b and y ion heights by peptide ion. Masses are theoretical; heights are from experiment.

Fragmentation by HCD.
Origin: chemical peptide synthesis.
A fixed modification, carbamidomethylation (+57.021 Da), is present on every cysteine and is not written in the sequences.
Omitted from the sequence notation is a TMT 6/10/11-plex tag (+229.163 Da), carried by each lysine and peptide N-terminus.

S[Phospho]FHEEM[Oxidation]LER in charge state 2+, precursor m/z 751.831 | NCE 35
175.119; 100 y1
304.162; 11 y2
397.169; 34 b1
405.673; 5 b4++
417.246; 12 y3
470.194; 15 b5++
480.216; 4 y7++
543.712; 15 b6++
564.281; 12 y4
664.775; 3 b8++
681.296; 9 b3
693.324; 13 y5
810.339; 7 b4
822.366; 7 y6
939.381; 6 b5
959.425; 8 y7
1106.494; 9 y8

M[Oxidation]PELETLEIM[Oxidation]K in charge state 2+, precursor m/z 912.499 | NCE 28
376.276; 23 y1
377.206; 100 b1
523.311; 15 y2
603.301; 7 b3
636.395; 15 y3
716.385; 7 b4
724.399; 12 y10++
765.438; 8 y4
845.428; 12 b5
878.522; 6 y5
946.475; 5 b6
979.570; 10 y6
1059.559; 3 b7
1108.612; 4 y7
1188.602; 7 b8
1221.696; 5 y8
1301.686; 4 b9
1447.792; 22 y10

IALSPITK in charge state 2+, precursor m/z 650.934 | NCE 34
343.254; 59 b1
376.276; 25 y1
414.291; 63 b2
477.323; 29 y2
527.375; 58 b3
590.407; 5 y3
614.407; 71 b4
687.460; 100 y4
774.492; 55 y5
824.544; 10 b6
887.576; 24 y6
925.592; 6 b7
958.613; 47 y7

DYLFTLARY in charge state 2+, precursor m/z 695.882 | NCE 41
182.081; 8 y1
338.182; 7 y2
345.197; 68 b1
409.219; 6 y3
508.260; 60 b2
522.303; 6 y4
621.345; 100 b3
623.351; 12 y5
768.413; 66 b4
770.420; 17 y6
869.461; 50 b5
883.504; 46 y7
982.545; 11 b6
1046.567; 41 y8
1053.582; 11 b7

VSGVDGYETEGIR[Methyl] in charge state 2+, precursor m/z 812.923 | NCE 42
189.135; 100 y1
302.219; 7 y2
329.239; 55 b1
359.240; 68 y3
416.271; 26 b2
473.292; 34 b3
488.283; 9 y4
572.361; 20 b4
589.330; 30 y5
687.387; 63 b5
718.373; 7 y6
744.409; 56 b6
881.436; 4 y7
907.472; 31 b7
938.458; 90 y8
1036.515; 24 b8
1053.485; 10 y9
1137.562; 4 b9
1152.553; 2 y10
1209.575; 12 y11
1266.605; 8 b10
1296.607; 27 y12
1323.627; 9 b11

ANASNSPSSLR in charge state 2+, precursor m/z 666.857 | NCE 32
175.119; 100 y1
301.207; 60 b1
415.250; 30 b2
486.287; 20 b3
559.320; 20 y5
573.319; 19 b4
646.352; 29 y6
687.362; 51 b5
774.394; 93 b6
847.427; 29 y8
918.464; 36 y9
958.479; 16 b8
1032.507; 51 y10
1045.511; 38 b9
1158.595; 49 b10

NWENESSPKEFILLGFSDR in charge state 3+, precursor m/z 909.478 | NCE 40
175.119; 100 y1
290.146; 9 y2
344.213; 75 b1
377.178; 9 y3
524.246; 9 y4
530.292; 28 b2
581.268; 37 y5
659.335; 42 b3
694.352; 26 y6
765.901; 12 b9++
773.378; 28 b4
777.448; 4 y11++
807.436; 34 y7
825.974; 33 y12++
830.423; 32 b10++
869.490; 9 y13++
902.421; 30 b5
903.957; 36 b11++
913.006; 10 y14++
920.520; 18 y8
960.499; 22 b12++
989.453; 17 b6
1017.041; 9 b13++
1034.549; 9 y16++
1067.588; 24 y9
1073.583; 3 b14++
1076.485; 26 b7
1099.071; 4 y17++
1192.110; 3 y18++
1196.631; 17 y10
1276.657; 9 b18++
1553.889; 3 y11
1659.838; 3 b10

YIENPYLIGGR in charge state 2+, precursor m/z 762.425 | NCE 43
175.119; 36 y1
232.140; 8 y2
289.162; 20 y3
393.234; 90 b1
402.246; 17 y4
506.318; 36 b2
515.330; 11 y5
635.360; 45 b3
678.393; 4 y6
749.403; 100 b4
775.446; 28 y7
846.456; 8 b5
889.489; 22 y8
1009.519; 14 b6
1018.532; 12 y9
1122.603; 4 b7
1131.616; 12 y10
1349.730; 5 b10

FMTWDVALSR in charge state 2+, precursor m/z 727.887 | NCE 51
175.119; 100 y1
262.151; 20 y2
375.235; 7 y3
377.239; 98 b1
446.272; 12 y4
508.279; 57 b2
545.341; 47 y5
609.327; 51 b3
660.367; 4 y6
795.406; 6 b4
846.447; 3 y7
910.433; 86 b5
1009.501; 3 b6

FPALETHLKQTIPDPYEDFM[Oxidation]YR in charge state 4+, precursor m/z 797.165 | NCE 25
175.119; 3 y1
499.306; 4 b9+++
513.284; 5 b7++
541.992; 7 b10+++
568.740; 20 y8++
569.827; 6 b8++
575.675; 16 b11+++
613.370; 100 b12+++
632.286; 5 y4
645.720; 5 b13+++
674.779; 35 y10++
684.063; 60 b14+++
716.414; 3 b15+++
747.313; 4 y5
766.719; 3 y16+++
770.768; 3 b16+++
787.455; 7 b5
800.402; 9 y17+++
813.782; 5 b17+++
852.125; 5 b18+++
863.009; 4 b11++
876.356; 5 y6
888.503; 4 b6
901.147; 2 b19+++
919.551; 41 b12++
937.140; 2 y21+++
1024.503; 6 y14++
1025.590; 12 b14++
1039.419; 3 y7
1081.046; 5 y15++
1136.472; 33 y8
1251.499; 2 y9
1348.551; 46 y10

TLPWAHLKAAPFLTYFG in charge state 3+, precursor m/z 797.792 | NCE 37
223.108; 55 y2
331.218; 35 b1
386.171; 4 y3
444.302; 75 b2
468.269; 46 b6++
524.811; 13 b7++
541.355; 4 b3
703.440; 34 b8++
727.434; 25 b4
738.958; 49 b9++
774.477; 100 b10++
798.471; 100 b5
823.003; 7 b11++
896.537; 21 b12++
935.530; 13 b6
953.079; 13 b13++
1003.603; 6 b14++

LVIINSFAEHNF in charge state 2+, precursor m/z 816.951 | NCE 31
166.086; 3 y1
280.129; 20 y2
343.254; 47 b1
417.188; 100 y3
442.323; 57 b2
546.231; 19 y4
555.407; 62 b3
617.268; 15 y5
668.491; 52 b4
677.390; 86 b10++
734.411; 79 b11++
764.336; 4 y6
782.534; 33 b5
851.368; 4 y7
869.566; 44 b6
965.411; 6 y8
1016.634; 27 b7
1078.495; 4 y9
1087.671; 44 b8
1191.579; 5 y10
1216.714; 100 b9
1290.648; 6 y11
1353.773; 2 b10

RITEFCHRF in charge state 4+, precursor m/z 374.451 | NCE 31
166.086; 4 y1
193.639; 8 b1++
230.127; 11 y3++
250.181; 3 b2++
300.705; 20 b3++
310.142; 5 y4++
322.187; 35 y2
365.226; 100 b4++
383.676; 3 y5++
386.271; 3 b1
438.761; 26 b5++
443.906; 2 b8+++
448.198; 2 y6++
459.246; 67 y3
498.721; 2 y7++
518.776; 11 b6++
587.305; 2 b7++
600.403; 1 b3
619.277; 34 y4
729.446; 11 b4
766.345; 9 y5
876.514; 3 b5
895.388; 3 y6
996.436; 1 y7